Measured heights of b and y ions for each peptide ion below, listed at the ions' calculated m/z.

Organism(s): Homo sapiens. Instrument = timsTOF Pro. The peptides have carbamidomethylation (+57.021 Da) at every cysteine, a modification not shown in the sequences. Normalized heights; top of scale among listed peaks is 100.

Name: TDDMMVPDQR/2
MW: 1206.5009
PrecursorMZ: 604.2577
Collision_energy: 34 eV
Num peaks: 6
332.11 100 b3
515.26 72 y4
614.33 86 y5
693.26 60 b6
745.37 93 y6
876.41 61 y7

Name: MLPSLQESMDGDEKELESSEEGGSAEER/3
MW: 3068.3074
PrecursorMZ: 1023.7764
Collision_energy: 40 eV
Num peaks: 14
342.18 100 b3
542.30 28 b5
591.27 56 y5
670.36 19 b6
705.32 14 y7
963.40 59 y9
1010.45 7 b18++
1026.93 63 y19++
1053.96 27 b19++
1137.47 18 y11
1183.01 7 b21++
1264.51 7 y23++
1266.51 23 y12
1413.10 62 y26++

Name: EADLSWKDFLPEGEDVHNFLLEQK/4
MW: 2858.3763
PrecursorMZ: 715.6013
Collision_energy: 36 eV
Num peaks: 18
316.11 96 b3
404.21 75 y3
473.22 100 b8++
517.30 32 y4
564.31 91 y9++
630.38 43 y5
714.86 56 y12++
777.45 8 y6
827.91 81 y14++
830.40 33 b7
891.49 64 y7
945.43 69 b8
1015.50 8 y17++
1028.55 19 y8
1092.50 40 b9
1127.62 62 y9
1205.58 8 b10
1242.65 8 y10

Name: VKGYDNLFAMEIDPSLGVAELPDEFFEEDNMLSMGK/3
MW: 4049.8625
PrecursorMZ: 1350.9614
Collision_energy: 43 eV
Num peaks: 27
335.17 20 y3
422.21 97 y4
535.29 57 y5
563.28 78 b5
666.33 36 y6
780.37 17 y7
894.88 73 y15++
895.40 47 y8
925.95 80 b17++
937.48 41 b8
951.42 69 y16++
975.49 47 b18++
1008.51 22 b9
1011.01 67 b19++
1015.94 44 y17++
1024.44 65 y9
1051.46 33 y18++
1075.53 100 b20++
1129.50 50 y20++
1132.07 95 b21++
1139.56 57 b10
1186.05 57 y21++
1268.60 40 b11
1278.09 67 y23++
1335.60 18 y24++
1456.66 55 y26++
1496.71 27 b13

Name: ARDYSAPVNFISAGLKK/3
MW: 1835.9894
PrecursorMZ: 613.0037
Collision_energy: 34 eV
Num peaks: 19
275.21 49 y2
381.18 65 b7++
388.29 38 y3
487.74 59 b9++
516.35 43 y5
561.27 58 b10++
587.35 100 y11++
593.27 28 b5
603.38 71 y6
661.33 27 b12++
664.30 68 b6
716.47 73 y7
860.43 44 b8
863.53 59 y8
974.47 63 b9
977.58 32 y9
1076.65 31 y10
1121.54 48 b10
1234.62 5 b11

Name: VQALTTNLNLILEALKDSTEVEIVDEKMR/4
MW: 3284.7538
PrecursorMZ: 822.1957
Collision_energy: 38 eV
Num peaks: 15
412.26 100 b4
445.74 35 y7++
563.30 58 y4
624.32 73 y10++
678.32 62 y5
777.39 17 y6
841.48 44 b8
890.48 38 y7
996.50 51 y17++
1019.52 29 y8
1053.04 46 y18++
1068.60 43 b10
1118.59 28 y9
1166.13 60 y20++
1279.69 57 y22++

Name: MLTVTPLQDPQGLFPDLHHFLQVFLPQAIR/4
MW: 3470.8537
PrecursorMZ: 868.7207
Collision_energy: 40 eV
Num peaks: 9
546.30 44 b5
584.35 78 y5
734.92 100 y12++
884.49 59 b8
966.04 96 y16++
999.52 27 b9
1002.52 99 b18++
1124.62 94 y19++
1184.71 38 y10

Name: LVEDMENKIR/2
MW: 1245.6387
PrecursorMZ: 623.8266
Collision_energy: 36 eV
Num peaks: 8
416.30 66 y3
530.34 100 y4
659.38 71 y5
790.42 58 y6
905.45 66 y7
1034.49 39 y8
1072.53 25 b9
1133.56 41 y9

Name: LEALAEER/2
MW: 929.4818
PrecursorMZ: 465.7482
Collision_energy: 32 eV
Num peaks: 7
304.16 77 y2
314.17 67 b3
433.20 100 y3
504.24 34 y4
617.33 49 y5
688.36 52 y6
817.41 80 y7

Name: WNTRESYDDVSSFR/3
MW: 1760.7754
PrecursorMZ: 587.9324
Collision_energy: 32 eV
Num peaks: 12
205.11 50 y3++
409.22 41 y3
496.25 59 y4
595.32 40 y5
710.35 23 y6
731.33 42 y12++
774.35 29 b6
788.36 100 y13++
794.34 44 b13++
825.37 31 y7
937.42 20 b7
1167.47 22 b9

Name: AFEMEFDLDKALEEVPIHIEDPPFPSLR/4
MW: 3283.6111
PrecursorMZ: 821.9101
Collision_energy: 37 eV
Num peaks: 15
219.11 94 b2
348.16 34 b3
375.24 8 y3
479.20 31 b4
654.34 43 y11++
716.41 39 y6
759.41 8 y13++
813.46 68 y7
873.46 96 y15++
937.99 91 y16++
994.53 70 y17++
1057.53 49 y9
1151.61 100 y20++
1170.62 28 y10
1339.20 54 y23++

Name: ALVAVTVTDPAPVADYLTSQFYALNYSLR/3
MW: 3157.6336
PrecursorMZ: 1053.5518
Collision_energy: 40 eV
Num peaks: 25
284.20 86 b3
355.23 62 b4
375.24 46 y3
454.30 100 b5
538.30 17 y4
555.35 60 b6
637.83 61 y10++
652.34 65 y5
654.42 33 b7
731.87 68 y12++
755.47 58 b8
765.43 17 y6
836.46 47 y7
870.49 65 b9
999.53 85 y8
1038.58 51 b11
1061.04 49 y18++
1145.08 59 y20++
1146.59 48 y9
1202.59 6 y21++
1253.12 63 y22++
1302.65 69 y23++
1353.18 82 y24++
1361.68 8 y11
1462.73 50 y12